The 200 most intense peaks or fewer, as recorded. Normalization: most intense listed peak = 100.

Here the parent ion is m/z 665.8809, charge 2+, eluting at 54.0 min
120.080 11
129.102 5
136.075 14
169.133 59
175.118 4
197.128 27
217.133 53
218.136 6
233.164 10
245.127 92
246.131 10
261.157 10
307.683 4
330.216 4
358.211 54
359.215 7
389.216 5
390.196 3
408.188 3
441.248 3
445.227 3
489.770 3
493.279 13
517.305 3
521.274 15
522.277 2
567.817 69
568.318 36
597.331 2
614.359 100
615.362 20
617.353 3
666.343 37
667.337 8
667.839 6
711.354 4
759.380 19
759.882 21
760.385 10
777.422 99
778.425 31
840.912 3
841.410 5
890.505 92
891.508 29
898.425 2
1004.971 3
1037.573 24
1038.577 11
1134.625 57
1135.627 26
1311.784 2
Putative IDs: {"PVPFIYPLQTR": "high"}
Monoisotopic mass: 1329.7445 Da
Share of listed intensity explained: 87%
Cleavages seen: 8 of 10
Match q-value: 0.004
Stretches of unproven order: L8-T10
Identified fragments: {"120.080": "immonium F", "136.075": "immonium Y", "169.133": "a2", "175.118": "y1", "197.128": "b2", "217.133": "PF-CO internal", "218.136": "PF-CO internal isotope", "233.164": "FI-CO internal", "245.127": "PF internal", "246.131": "PF internal isotope", "261.157": "FI internal", "307.683": "y5^2", "358.211": "PFI internal", "359.215": "PFI internal isotope", "389.216": "y6^2", "441.248": "b4", "517.305": "y4", "521.274": "PFIY internal", "522.277": "PFIY internal isotope", "567.817": "y9^2", "568.318": "y9^2 isotope", "597.331": "y5-NH3", "614.359": "y5", "615.362": "y5 isotope", "617.353": "y10^2", "777.422": "y6", "778.425": "y6 isotope", "890.505": "y7", "891.508": "y7 isotope", "1037.573": "y8", "1038.577": "y8 isotope", "1134.625": "y9", "1135.627": "y9 isotope"}

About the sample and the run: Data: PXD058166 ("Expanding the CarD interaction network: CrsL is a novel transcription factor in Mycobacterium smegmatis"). The sample material stems from Mycolicibacterium smegmatis. The sample was digested using trypsin. Fragmentation by HCD; spectra measured on Orbitrap Fusion Lumos.